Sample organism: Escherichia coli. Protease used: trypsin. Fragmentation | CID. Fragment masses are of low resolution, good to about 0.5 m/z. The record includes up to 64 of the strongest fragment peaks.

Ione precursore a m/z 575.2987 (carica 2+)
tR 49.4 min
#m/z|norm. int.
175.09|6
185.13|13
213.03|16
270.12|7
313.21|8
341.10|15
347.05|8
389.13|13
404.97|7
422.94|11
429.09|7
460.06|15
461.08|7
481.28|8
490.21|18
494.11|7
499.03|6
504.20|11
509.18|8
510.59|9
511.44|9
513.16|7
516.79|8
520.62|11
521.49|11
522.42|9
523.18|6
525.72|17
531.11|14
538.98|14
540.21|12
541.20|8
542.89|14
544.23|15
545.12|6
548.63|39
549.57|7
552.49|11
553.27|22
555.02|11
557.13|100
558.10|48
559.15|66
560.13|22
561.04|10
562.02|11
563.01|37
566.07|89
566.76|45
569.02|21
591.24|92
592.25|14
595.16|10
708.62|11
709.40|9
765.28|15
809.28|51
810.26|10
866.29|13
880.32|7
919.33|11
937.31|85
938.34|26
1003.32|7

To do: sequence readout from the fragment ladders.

Precursor neutral mass is 1148.583 Da (m/z 575.2987, charge state 2+).

Starting from water plus a proton (19.018), the y series reads from the C-terminus:
y1 175.09: +156.07 = R
y3 389.13: +214.04 = tentatively D + V, or L/I + T, order unknown
y4 504.20: +115.07 = D
y5 591.24: +87.04 = S
y ion 809.28: +218.04 = tentatively A + F, or A + M(+15.99), or M + S, order unknown
y ion 880.32: +71.04 = A
y ion 937.31: +56.99 = G
Step from the last y ion to MH+: 212.28 = tentatively D + P, or L/I + V, order unknown

b series, N-terminal residue first, counted from a proton (1.007):
b2 213.03: +212.02 = tentatively D + P, or L/I + V, order unknown
b3 270.12: +57.09 = G
b4 341.10: +70.98 = A
b ion 559.15: +218.05 = tentatively A + F, or A + M(+15.99), or M + S, order unknown

The steps fix (212.02 Da)GA(218.05 Da)SD(214.04 Da)R, where a mass stands for residues that they leave open.

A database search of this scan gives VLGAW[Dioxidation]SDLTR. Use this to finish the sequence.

212.02 = VL (calculated 212.152)
218.05 = W[Dioxidation] (calculated 218.069)
214.04 = LT (calculated 214.132)
Total: 1148.583 Da calculated, 1148.583 Da from the precursor.

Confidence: 0.90
Matched peaks: y(5) = 591.24, parent-H2O++ = 566.07, y(8) = 937.31, b(5) = 559.15, y(6) = 809.28, y(8) 13C = 938.34, b(5) 13C = 560.13, y(9)++ = 525.72, b(2) = 213.03, b(4) = 341.10, y(5) 13C = 592.25, y(3) = 389.13, a(2) = 185.13, y(8)-H2O = 919.33, y(4) = 504.20, y(6) 13C = 810.26, a(4) = 313.21, b(3) = 270.12, y(6)++ = 404.97, y(7) = 880.32, y(1) = 175.09